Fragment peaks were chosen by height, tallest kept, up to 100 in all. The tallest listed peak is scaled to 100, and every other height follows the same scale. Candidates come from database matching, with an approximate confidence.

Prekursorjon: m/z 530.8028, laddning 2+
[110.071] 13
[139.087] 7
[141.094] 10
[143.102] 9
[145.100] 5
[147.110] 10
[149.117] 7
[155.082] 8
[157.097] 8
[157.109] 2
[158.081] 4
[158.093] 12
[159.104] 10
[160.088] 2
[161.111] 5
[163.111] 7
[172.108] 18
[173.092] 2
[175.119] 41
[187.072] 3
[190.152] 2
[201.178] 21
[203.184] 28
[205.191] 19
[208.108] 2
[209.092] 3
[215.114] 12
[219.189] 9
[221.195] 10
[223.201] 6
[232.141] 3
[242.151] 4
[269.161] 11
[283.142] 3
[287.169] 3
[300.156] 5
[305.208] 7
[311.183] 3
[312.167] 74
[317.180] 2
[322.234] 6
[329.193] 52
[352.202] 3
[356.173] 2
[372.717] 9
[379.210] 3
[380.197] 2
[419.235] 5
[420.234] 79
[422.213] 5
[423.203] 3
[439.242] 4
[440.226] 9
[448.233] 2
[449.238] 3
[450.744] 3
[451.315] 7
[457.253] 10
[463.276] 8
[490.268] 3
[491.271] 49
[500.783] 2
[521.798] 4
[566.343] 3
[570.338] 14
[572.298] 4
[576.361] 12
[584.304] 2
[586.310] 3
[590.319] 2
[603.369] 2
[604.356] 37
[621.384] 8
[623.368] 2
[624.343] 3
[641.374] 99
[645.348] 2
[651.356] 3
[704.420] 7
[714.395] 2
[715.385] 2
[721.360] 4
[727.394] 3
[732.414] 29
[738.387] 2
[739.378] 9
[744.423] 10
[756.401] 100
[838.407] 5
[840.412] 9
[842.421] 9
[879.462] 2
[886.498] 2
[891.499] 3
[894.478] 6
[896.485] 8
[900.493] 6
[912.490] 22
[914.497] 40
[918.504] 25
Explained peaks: 175.119: y1, 232.141: y2, 329.193: y3, 457.253: y4, 570.338: y5, 641.374: y6, 420.234: b1, 491.271: b2, 604.356: b3, 732.414: b4, 886.498: b6, 157.109: y1-H2O, 158.093: y1-NH3, 215.114: y2-NH3, 311.183: y3-H2O, 312.167: y3-NH3, 439.242: y4-H2O, 440.226: y4-NH3, 624.343: y6-NH3, 715.385: b4-NH3, 463.276: a2, 576.361: a3, 521.798: precursor-H2O^2, 155.082: internal-PG, 242.151: internal-LQ, 283.142: internal-QPG
Ranking: {"(itraq8)-DALQPGR": "99%"}
Elemental formula: C38[13C]7H77N14[15N]O14
Theoretical neutral mass: 1059.5980 Da
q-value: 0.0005
Neutral mass: 1059.591 Da

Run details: This one is from Sus scrofa domesticus. Sample conditions: run type: fraction series; strain: Duroc x Landrace x Large White crossbred; material: longissimus dorsi skeletal muscle; multiplexed diets: control (1.31% lysine), lysine deficiency (0.83% lysine), lysine rescue, pooled reference; fraction: 10. Enzymatic digestion was performed using trypsin. The instrument in this experiment was Orbitrap Fusion; ions were fragmented by HCD.